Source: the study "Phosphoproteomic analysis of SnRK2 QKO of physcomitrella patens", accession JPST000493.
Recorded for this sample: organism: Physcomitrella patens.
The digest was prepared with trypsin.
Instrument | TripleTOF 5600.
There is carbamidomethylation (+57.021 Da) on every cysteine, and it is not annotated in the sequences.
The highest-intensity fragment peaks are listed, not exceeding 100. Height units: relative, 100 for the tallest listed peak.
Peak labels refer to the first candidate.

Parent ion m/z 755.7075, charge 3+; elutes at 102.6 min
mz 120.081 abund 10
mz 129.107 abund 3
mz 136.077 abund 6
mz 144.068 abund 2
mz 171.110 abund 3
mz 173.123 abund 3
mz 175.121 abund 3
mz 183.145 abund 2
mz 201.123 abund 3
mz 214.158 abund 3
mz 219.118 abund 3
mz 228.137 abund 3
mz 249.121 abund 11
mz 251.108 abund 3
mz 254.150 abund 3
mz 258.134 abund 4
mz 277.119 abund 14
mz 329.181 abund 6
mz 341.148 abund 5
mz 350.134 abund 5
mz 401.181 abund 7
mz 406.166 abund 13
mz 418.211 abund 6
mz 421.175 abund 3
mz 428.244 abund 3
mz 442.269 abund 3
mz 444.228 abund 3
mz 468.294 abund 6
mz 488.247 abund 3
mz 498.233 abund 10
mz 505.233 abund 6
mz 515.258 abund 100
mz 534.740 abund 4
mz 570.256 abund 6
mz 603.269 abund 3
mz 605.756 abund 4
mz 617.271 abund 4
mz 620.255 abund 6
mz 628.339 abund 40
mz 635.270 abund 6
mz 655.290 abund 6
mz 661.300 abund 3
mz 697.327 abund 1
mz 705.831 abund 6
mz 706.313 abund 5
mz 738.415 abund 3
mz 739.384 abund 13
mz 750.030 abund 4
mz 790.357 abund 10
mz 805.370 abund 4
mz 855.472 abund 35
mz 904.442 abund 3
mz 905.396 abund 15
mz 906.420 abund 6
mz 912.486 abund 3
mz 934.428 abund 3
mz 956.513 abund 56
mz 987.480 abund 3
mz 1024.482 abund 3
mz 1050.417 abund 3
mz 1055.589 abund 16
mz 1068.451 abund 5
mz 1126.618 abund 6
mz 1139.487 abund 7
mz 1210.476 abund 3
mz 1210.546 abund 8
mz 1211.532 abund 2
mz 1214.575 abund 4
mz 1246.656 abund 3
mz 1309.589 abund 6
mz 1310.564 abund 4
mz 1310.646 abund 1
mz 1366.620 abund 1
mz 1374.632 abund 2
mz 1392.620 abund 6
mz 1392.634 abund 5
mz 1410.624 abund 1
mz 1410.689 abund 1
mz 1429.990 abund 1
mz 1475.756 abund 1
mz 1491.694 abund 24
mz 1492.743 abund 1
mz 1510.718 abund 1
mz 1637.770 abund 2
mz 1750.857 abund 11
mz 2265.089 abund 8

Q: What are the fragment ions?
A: y1 (175.121), y4 (418.211), y5 (515.258), y5++ (258.134), y6 (628.339), y8 (855.472), y8++ (428.244), y9 (956.513), y10 (1055.589), y11 (1126.618), y14 (1475.756), b2 (277.119), b3 (406.166), b4 (505.233), b5 (620.255), b7 (790.357), b8 (905.396), b9 (1068.451), b10 (1139.487), b11 (1210.546), b12 (1309.589), b13 (1410.624), b15 (1637.770), b16 (1750.857), y4-NH3 (401.181), y5-NH3 (498.233), y7-NH3 (739.384), b13-H2O (1392.634), b14-H2O (1491.694), a2 (249.121), prec-NH3+++ (750.030), int VT (201.123), int VQ (228.137), int TVQ (329.181), int PGGE (341.148), int DYA (350.134), int DYAA (421.175), int TVQL (442.269), immonium F (120.081), immonium Y (136.077)

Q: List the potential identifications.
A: FEEVDGIDYAAVTVQLPGGER
Chance of being right: 0.99
Other possibilities: nothing close

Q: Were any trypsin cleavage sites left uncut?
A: No.

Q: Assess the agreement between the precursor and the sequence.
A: Taking 755.7060 as the calculated m/z, the error equals +2.0 ppm.

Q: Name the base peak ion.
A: The ion observed at m/z 515.258 is y5. It represents the last 5 residues (PGGER), charge 1+.

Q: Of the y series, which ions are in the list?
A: y1, y4, y5, y6, y8, y9, y10, y11 and y14.